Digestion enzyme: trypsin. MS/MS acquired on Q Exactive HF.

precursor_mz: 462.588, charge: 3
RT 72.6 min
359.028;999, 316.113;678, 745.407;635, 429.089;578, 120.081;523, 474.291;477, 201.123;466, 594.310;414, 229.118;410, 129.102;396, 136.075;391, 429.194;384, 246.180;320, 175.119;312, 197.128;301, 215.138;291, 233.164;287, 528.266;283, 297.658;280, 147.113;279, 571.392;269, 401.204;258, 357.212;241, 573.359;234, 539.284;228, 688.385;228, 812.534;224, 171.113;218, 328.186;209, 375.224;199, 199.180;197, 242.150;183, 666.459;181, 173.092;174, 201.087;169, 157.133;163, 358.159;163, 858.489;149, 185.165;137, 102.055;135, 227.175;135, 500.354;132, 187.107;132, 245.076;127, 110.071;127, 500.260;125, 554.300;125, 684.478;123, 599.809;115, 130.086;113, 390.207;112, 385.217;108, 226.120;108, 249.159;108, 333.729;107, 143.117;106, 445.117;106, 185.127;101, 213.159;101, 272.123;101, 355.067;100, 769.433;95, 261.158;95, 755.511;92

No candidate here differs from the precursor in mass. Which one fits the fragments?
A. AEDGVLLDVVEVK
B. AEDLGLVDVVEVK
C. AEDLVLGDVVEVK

C, namely AEDLVLGDVVEVK.

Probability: 99%
Identified fragments:
102.055  E immonium
129.102  y(1)-H2O
130.086  y(1)-NH3
147.113  y(1)
173.092  a(2)
201.087  b(2)
246.180  y(2)
272.123  internal-GDV
316.113  b(3)
328.186  internal-DLV
357.212  y(3)-H2O
358.159  internal-EDL
375.224  y(3)
401.204  a(4)
429.194  b(4)
474.291  y(4)
528.266  b(5)
573.359  y(5)
688.385  y(6)
745.407  y(7)
858.489  y(8)
Another precursor seems to contribute: LGALAVLIR/2 at m/z 463.31, with b(2) 171.113, y(1) 175.119, b(3) 242.150, y(4) 500.354, y(5) 571.392, y(6) 684.478, y(7) 755.511, y(8) 812.534